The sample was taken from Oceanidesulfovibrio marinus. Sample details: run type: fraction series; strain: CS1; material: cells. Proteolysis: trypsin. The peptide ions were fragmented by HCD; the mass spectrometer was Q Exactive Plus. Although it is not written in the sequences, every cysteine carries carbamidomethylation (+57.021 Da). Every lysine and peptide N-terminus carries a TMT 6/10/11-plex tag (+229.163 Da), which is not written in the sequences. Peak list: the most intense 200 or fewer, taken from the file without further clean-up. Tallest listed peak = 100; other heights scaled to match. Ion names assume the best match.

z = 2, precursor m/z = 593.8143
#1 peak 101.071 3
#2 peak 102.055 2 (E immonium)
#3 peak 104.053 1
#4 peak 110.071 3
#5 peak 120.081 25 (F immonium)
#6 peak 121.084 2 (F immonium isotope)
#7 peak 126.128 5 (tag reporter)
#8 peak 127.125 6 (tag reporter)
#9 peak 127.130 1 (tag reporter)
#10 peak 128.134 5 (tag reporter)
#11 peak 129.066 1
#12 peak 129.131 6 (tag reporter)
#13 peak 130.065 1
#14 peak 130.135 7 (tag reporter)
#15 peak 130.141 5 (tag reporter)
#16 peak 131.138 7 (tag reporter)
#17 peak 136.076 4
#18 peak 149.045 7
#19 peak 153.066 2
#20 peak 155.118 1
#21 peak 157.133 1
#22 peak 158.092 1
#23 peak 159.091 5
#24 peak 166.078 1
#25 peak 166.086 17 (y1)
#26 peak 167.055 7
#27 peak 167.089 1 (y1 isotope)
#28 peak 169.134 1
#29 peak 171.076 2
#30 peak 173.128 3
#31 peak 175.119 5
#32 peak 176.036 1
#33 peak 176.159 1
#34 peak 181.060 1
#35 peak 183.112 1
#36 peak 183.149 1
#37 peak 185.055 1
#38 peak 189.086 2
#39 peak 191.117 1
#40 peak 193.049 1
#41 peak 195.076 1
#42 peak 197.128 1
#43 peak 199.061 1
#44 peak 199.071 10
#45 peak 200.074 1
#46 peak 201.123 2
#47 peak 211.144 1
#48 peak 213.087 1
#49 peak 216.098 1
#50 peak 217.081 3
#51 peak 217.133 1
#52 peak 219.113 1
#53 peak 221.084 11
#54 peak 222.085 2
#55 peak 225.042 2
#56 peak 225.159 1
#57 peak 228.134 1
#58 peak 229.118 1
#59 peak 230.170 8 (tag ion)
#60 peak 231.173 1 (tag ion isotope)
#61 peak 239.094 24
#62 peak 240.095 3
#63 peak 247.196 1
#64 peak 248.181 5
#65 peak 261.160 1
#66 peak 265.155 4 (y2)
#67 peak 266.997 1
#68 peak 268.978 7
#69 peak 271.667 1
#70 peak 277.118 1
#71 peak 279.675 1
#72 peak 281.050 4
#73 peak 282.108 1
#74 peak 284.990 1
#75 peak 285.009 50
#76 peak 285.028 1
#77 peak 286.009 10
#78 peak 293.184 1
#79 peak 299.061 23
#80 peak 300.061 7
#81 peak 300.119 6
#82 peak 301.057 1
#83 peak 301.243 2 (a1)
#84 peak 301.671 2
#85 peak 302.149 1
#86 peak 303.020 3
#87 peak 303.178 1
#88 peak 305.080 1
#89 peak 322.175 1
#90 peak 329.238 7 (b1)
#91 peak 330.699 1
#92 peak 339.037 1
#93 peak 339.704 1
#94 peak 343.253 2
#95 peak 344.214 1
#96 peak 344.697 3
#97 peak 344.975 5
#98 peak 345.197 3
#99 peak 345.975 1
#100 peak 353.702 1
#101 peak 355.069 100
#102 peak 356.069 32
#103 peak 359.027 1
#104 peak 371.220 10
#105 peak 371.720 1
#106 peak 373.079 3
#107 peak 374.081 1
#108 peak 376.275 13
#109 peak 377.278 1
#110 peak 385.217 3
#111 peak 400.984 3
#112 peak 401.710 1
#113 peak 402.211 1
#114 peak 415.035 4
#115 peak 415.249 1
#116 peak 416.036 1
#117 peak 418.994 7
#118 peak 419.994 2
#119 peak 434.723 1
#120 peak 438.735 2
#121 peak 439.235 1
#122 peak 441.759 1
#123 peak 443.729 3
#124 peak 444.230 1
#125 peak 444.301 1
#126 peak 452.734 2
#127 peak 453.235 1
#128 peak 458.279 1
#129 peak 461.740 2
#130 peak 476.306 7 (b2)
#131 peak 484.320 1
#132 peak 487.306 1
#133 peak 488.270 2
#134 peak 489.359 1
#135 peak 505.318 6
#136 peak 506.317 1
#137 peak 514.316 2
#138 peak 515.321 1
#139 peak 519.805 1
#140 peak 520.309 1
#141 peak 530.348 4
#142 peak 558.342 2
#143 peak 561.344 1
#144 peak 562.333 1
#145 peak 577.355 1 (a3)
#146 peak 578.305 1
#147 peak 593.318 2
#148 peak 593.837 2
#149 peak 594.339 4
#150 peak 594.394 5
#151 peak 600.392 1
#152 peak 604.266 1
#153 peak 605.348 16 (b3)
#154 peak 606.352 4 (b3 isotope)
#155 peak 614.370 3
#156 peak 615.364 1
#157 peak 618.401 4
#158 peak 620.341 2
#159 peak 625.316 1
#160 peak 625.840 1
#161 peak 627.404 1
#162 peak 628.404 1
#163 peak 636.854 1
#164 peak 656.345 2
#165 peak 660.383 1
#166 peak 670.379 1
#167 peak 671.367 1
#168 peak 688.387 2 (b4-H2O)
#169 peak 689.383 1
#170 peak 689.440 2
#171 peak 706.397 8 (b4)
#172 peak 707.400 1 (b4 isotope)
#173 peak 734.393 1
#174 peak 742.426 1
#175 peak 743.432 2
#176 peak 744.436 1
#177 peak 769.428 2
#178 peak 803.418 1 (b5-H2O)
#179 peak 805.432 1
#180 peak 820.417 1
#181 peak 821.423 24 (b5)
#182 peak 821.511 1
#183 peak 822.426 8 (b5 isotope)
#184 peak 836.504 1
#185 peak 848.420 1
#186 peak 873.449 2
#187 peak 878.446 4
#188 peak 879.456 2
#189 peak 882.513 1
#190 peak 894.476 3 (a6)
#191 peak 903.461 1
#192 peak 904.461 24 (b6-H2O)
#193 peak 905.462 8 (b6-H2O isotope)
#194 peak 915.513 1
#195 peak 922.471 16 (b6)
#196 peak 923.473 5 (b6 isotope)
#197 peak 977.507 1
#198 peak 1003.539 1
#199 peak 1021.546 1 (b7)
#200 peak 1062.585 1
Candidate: VFETDTVF
P(correct): 99%
Modifications: only the fixed ones
Error: +1.7 ppm
Share of listed intensity explained: 30%
Species: Oceanidesulfovibrio marinus
Neutral mass: 1185.614 Da
Peptide ends: one end was not made by the enzyme